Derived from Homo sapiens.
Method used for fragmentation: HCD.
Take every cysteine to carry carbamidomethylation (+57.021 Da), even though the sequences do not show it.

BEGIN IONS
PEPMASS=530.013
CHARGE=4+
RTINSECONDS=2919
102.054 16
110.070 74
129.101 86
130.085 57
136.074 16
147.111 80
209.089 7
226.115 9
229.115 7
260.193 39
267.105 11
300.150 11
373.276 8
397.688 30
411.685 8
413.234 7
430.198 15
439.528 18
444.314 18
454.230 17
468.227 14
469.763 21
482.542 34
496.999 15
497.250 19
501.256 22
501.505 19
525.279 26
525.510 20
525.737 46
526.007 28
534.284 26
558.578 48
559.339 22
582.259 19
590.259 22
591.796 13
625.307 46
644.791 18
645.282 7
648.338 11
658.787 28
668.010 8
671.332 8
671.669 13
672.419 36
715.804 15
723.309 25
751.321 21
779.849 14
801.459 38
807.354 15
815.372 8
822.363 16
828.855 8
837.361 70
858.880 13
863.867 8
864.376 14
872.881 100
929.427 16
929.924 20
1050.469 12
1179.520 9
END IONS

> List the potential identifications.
{"DKDRSGYIDEHELDALLK": 0.90}

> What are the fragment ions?
imm E (102.054), imm H (110.070), y1-H2O (129.101), y1-NH3 (130.085), imm Y (136.074), y1 (147.111), b2-H2O (226.115), internal ID (229.115), y2 (260.193), internal EH (267.105), internal LDA (300.150), y3 (373.276), b7^2 (411.685), internal LDAL (413.234), b11^3 (439.528), y4 (444.314), b8^2 (468.227), y8^2 (469.763), b12^3 (482.542), y17^4 (501.256), y17^4 M+1 (501.505), y9-H2O^2 (525.279), precursor-H2O^4 (525.510), b9^2 (525.737), y9^2 (534.284), b14^3 (558.578), y5 (559.339), b15^3 (582.259), b10^2 (590.259), y10^2 (591.796), y16^3 (625.307), y11^2 (648.338), b11^2 (658.787), y17^3 (668.010), y6 (672.419), b12^2 (723.309), b13^2 (779.849), y7 (801.459), b7 (822.363), b14-NH3^2 (828.855), b14^2 (837.361), b15^2 (872.881), b16^2 (929.427), b16^2 M+1 (929.924), b9 (1050.469), b10 (1179.520)